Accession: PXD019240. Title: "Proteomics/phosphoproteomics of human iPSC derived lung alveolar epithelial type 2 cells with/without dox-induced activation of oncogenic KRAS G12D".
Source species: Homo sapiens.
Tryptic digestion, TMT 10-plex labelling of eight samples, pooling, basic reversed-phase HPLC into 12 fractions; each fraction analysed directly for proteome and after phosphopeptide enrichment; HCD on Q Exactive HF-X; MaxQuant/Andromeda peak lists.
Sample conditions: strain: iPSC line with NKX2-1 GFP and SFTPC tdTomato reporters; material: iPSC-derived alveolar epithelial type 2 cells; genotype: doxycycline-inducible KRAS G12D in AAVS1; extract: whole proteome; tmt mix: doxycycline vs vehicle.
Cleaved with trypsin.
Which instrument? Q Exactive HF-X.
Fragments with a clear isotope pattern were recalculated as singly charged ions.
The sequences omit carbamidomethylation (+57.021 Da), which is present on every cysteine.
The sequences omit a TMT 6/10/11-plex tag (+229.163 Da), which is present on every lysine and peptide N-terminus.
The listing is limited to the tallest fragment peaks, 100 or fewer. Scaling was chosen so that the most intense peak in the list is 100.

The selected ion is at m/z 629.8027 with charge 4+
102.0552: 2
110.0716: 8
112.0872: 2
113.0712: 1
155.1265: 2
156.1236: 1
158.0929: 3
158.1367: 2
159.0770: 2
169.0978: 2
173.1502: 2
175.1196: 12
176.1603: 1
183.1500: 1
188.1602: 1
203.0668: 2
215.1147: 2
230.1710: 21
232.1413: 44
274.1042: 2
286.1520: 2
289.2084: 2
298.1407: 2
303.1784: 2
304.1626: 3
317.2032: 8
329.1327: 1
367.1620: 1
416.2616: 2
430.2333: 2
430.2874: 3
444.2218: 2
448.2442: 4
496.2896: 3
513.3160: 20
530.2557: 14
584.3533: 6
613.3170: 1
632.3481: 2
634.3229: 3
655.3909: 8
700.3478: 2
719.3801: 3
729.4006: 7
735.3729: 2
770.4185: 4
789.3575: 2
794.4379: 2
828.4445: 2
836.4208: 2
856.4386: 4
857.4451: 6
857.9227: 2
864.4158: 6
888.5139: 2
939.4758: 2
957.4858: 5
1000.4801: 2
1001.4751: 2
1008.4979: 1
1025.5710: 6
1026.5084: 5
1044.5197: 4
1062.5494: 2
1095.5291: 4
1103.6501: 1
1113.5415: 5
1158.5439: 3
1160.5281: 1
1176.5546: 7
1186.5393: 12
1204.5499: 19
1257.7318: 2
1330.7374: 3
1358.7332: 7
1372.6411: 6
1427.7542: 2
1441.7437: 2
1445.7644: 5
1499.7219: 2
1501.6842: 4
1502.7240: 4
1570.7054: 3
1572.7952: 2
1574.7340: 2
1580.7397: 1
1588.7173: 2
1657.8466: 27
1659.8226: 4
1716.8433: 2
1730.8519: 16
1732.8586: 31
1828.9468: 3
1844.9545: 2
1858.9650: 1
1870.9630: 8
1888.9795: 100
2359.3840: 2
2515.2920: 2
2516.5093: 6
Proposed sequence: SVSESHTSCPAESASDAAPLQR, confident
PTMs: only the fixed ones
Calculated mass: 2515.1812 Da
Precursor error: +0.2 ppm
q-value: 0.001
Protein match: TBC1 domain family member 22A (TBC1D22A, Q8WUA7)
Location: 143-164
Precursor neutral mass: 2515.182 Da
Order not shown by the fragments: V2-E4, P10-A11
Assigned peaks: E immonium at 102.0552, H immonium at 110.0716, R-NH3 immonium at 112.0872, y1-NH3 at 158.0929, y1 at 175.1196, intact tag at 230.1710, internal ASD at 274.1042, y2-NH3 at 286.1520, a1 at 289.2084, internal PAE at 298.1407, y2 at 303.1784, b1 at 317.2032, y3 at 416.2616, y4-NH3 at 496.2896, y4 at 513.3160, y5 at 584.3533, b4 at 632.3481, y6 at 655.3909, b5 at 719.3801, y7 at 770.4185, a6 at 828.4445, b6 at 856.4386, y8 at 857.4451, b7-H2O at 939.4758, b7 at 957.4858, b8-H2O at 1026.5084, b8 at 1044.5197, a9 at 1176.5546, b9-H2O at 1186.5393, b9 at 1204.5499, b11 at 1372.6411, b12 at 1501.6842, b13-H2O at 1570.7054, b13 at 1588.7173